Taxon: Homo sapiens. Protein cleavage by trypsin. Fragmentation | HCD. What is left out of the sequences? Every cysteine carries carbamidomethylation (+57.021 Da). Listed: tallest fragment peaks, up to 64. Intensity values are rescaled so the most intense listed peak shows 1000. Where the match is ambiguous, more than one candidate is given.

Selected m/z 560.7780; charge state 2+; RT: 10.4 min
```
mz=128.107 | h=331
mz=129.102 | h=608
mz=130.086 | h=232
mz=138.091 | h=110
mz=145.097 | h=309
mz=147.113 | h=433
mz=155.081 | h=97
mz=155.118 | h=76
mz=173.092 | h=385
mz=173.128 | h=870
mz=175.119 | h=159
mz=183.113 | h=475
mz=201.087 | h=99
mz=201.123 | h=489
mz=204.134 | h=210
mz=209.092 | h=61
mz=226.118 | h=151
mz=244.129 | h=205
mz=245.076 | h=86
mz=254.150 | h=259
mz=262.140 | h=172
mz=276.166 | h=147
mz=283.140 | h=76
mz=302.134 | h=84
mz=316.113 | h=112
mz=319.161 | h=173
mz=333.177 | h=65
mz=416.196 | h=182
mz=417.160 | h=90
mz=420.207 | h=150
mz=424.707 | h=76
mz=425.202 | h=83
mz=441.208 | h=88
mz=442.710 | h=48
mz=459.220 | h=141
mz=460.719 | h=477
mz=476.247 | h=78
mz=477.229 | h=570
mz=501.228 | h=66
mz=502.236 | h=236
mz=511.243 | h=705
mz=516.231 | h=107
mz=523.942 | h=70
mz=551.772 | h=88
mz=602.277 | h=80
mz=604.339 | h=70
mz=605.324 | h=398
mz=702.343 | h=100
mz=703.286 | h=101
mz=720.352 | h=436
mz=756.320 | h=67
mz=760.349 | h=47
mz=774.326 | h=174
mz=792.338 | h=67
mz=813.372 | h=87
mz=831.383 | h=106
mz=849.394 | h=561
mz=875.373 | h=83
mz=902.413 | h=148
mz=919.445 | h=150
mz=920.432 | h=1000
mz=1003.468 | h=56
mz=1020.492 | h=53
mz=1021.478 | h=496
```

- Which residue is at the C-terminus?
  That is lysine (K).

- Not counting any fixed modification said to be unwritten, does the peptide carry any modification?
  Yes, it bears deamidation on N10.

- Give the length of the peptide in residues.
  It has 11 residues.

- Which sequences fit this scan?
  {"VTAEDKGTGN(deam)K": "very high"}

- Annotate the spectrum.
  y1-18 129.102; y1-17 130.086; int(TA-28) 145.097; y1 147.113; int(TA-18) 155.081; int(TA) 173.092; a2 173.128; b2-18 183.113; int(AE) 201.087; b2 201.123; y2-18 244.129; int(ED) 245.076; b3-18 254.150; y2 262.140; y3-17 302.134; int(AED) 316.113; y3 319.161; y8-18^2 416.196; int(TAED) 417.160; y4 420.207; y8^2 425.202; y5-18 459.220; y9^2 460.719; y5 477.229; y10-18^2 502.236; y10^2 511.243; b5 516.231; p-18^2 551.772; y6 605.324; y7-18 702.343; y7 720.352; y8-18 831.383; y8 849.394; y9-18 902.413; y9 920.432; y10-18 1003.468; y10 1021.478

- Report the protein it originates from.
  Endoplasmic reticulum chaperone BiP (HSPA5, P11021), residues 511 to 521.

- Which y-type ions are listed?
  y1, y2, y3, y4, y5, y6, y7, y8, y9 and y10.